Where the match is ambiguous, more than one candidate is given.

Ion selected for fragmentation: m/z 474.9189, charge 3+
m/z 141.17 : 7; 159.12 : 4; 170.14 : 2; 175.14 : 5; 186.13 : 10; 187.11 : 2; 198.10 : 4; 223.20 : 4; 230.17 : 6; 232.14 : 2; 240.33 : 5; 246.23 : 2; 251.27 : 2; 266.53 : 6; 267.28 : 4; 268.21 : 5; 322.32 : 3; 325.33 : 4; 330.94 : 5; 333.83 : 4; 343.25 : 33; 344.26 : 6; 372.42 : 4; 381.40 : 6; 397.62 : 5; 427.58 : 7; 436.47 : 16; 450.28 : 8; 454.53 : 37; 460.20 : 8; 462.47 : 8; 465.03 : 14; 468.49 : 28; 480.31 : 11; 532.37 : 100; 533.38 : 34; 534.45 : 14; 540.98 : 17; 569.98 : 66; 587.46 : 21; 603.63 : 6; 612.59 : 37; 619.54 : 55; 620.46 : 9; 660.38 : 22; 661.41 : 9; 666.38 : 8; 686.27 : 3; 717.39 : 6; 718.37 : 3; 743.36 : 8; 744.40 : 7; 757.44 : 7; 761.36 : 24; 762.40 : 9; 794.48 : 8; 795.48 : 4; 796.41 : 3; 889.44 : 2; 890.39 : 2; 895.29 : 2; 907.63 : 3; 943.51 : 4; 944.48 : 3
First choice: (cam)-KVAC(cam)IGAWHPAR (0.75) / K(cam)VAC(cam)IGAWHPAR (0.15)
Positional isomers that this scan does not fully resolve.
Precursor neutral mass: 1421.735 Da
Assignments for the leading candidate: 159.12 is immonium W, 175.14 is y1, 186.13 is b1, 246.23 is y2, 268.21 is b2-NH3, 333.83 is y5++, 343.25 is y3, 454.53 is y8++, 480.31 is y4, 540.98 is b9++, 569.98 is y10++, 619.54 is y11++, 666.38 is y5, 757.44 is b7, 794.48 is y7, 795.48 is y7 isotope, 907.63 is y8, 943.51 is b8

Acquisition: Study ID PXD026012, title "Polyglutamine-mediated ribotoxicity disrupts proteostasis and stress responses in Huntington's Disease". Species listed for the study: Homo sapiens and Mus musculus. The peptides result from digestion with trypsin. Fragment m/z values are accurate only to about 0.5.